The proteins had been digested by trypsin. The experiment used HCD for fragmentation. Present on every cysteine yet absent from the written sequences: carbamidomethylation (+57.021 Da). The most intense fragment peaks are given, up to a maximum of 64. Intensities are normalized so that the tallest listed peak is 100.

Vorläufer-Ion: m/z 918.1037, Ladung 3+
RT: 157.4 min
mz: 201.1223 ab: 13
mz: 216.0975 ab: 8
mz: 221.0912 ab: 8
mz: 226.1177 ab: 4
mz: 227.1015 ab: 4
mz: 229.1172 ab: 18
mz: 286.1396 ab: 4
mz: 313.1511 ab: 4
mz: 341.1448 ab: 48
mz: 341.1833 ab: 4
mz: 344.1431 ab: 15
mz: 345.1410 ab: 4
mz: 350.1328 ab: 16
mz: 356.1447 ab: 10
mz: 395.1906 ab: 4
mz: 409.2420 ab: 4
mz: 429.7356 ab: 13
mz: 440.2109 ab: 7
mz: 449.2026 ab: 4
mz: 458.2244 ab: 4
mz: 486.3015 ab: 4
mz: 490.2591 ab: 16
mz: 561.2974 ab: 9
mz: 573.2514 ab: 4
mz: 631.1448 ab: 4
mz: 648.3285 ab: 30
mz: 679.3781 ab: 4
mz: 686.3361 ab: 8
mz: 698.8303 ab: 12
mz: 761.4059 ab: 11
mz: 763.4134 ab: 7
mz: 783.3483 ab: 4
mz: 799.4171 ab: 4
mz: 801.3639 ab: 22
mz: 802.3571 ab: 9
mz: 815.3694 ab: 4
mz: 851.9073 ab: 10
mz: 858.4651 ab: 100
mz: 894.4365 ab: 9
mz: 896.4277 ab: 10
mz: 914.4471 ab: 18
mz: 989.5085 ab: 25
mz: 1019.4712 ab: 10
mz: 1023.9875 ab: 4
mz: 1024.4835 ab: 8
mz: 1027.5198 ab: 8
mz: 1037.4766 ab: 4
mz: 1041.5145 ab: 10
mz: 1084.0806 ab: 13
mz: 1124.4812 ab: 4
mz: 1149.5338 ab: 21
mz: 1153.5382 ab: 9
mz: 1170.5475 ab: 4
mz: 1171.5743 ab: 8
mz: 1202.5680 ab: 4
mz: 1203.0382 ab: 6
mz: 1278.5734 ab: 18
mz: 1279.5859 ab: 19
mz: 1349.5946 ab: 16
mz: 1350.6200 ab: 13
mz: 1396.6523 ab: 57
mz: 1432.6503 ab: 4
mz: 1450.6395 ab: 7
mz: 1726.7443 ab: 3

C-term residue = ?
Arginine (R).

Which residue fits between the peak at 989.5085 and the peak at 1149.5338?
The peaks are 160.0253 apart, matching cysteine (C) with carbamidomethylation with residue mass 160.0306.

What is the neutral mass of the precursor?
2751.289 Da, which is the difference m/z − 1.00728 multiplied by 3.

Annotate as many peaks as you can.
| m/z | ion |
|---|---|
| 201.1223 | a2 |
| 229.1172 | b2 |
| 344.1431 | b3 |
| 345.1410 | int. SDAA |
| 429.7356 | y8 2+ |
| 490.2591 | y4 |
| 561.2974 | y5 |
| 648.3285 | y6 |
| 761.4059 | y7 |
| 783.3483 | b8-H2O |
| 801.3639 | b8 |
| 858.4651 | y8 |
| 896.4277 | b9-H2O |
| 914.4471 | b9 |
| 989.5085 | y9 |
| 1027.5198 | b10 |
| 1149.5338 | y10 |
| 1278.5734 | y11 |
| 1279.5859 | y11 isotope |
| 1432.6503 | y13-H2O |

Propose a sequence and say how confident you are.
VEDLSDAAIISTSTAECMPISASIDR (very high, 99%)